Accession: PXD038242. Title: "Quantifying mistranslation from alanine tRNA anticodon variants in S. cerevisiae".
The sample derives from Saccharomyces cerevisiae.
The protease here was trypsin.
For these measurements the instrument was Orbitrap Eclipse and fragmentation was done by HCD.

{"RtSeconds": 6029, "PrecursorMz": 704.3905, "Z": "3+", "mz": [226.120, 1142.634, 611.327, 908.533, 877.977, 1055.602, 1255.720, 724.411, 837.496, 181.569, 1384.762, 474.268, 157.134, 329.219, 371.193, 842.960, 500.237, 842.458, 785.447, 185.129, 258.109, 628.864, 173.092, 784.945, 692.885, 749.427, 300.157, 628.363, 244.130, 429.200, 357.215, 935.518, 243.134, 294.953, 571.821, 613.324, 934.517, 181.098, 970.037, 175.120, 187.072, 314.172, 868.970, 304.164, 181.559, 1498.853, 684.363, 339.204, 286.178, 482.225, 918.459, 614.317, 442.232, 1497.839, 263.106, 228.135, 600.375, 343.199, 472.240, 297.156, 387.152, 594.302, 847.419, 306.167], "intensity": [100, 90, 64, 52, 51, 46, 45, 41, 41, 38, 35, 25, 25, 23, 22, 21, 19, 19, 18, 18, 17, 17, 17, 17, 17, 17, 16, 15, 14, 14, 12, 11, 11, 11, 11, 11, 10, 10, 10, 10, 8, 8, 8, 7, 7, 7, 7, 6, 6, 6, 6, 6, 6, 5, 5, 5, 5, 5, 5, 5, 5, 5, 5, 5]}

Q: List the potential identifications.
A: ATAIADALELSFALIHK[+42.0106]ER
Probability correct: 0.99
Alternative assignments: none in contention

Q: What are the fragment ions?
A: 157.13 -> internal AI-CO; 173.09 -> b2; 175.12 -> y1; 185.13 -> internal AI; 187.07 -> internal AD; 226.12 -> b3-H2O; 243.13 -> internal LE; 244.13 -> b3; 258.11 -> internal ADA; 286.18 -> internal TAI; 300.16 -> internal K[+42.0106]E; 304.16 -> y2; 306.17 -> y4++; 314.17 -> internal ALE; 329.22 -> a4; 339.20 -> b4-H2O; 357.22 -> b4; 371.19 -> internal AIAD; 429.20 -> internal DALE; 474.27 -> y3; 571.82 -> y9++; 594.30 -> y4-NH3; 611.33 -> y4; 614.32 -> b7; 628.36 -> y10++; 628.86 -> y10++ M+1; 692.89 -> y11++; 724.41 -> y5; 749.43 -> y12++; 784.95 -> y13++; 785.45 -> y13++ M+1; 837.50 -> y6; 842.46 -> y14++; 842.96 -> y14++ M+1; 868.97 -> y15-H2O++; 877.98 -> y15++; 908.53 -> y7; 934.52 -> y16++; 970.04 -> y17++; 1055.60 -> y8; 1142.63 -> y9; 1255.72 -> y10; 1384.76 -> y11; 1497.84 -> y12; 1498.85 -> y12 M+1